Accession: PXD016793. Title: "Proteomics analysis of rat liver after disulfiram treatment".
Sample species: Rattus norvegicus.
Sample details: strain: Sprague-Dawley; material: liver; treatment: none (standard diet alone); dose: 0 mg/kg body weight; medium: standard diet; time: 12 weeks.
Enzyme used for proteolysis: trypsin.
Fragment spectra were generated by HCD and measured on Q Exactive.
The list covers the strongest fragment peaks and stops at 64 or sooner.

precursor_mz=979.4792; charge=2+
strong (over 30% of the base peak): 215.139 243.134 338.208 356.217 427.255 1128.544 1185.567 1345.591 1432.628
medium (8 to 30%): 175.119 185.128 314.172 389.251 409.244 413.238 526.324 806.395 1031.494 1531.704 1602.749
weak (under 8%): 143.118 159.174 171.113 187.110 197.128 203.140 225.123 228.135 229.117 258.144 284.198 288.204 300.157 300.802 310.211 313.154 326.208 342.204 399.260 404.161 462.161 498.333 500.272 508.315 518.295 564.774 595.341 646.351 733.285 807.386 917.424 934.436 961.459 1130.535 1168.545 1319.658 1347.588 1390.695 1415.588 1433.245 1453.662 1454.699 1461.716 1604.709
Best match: EIIAVSC(cam)GPPQC(cam)QETIR (confidence 0.99)
Chemical formula: C81H136N24O28S2
Bonds covered: 14 of 16
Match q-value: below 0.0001
Source protein: Electron transfer flavoprotein subunit beta (Etfb, Q68FU3)
Measured neutral mass: 1956.944 Da
Order taken from the database: E1-I2, Q11-C12
Fragment annotation:
ion	m/z
y12	1432.628
y10	1185.567
y9	1128.544
b2	243.134
b4	427.255
y11	1345.591
b3	356.217
a2	215.139
b3-H2O	338.208
y13	1531.704
y14	1602.749
y8	1031.494
y1	175.119
b4-H2O	409.244
b5	526.324
internal IA	185.128
y3	389.251
y4	518.295
internal IAV	284.198
y5	646.351
y12-NH3	1415.588
a4	399.260
y9 2+	564.774
y2	288.204
internal AV	171.113
y10-NH3	1168.545
y7	934.436
internal AVS	258.144
b5-H2O	508.315
internal VSC(cam)G	404.161
b6-H2O	595.341
y7-NH3	917.424
b2-H2O	225.123
internal AV-CO	143.118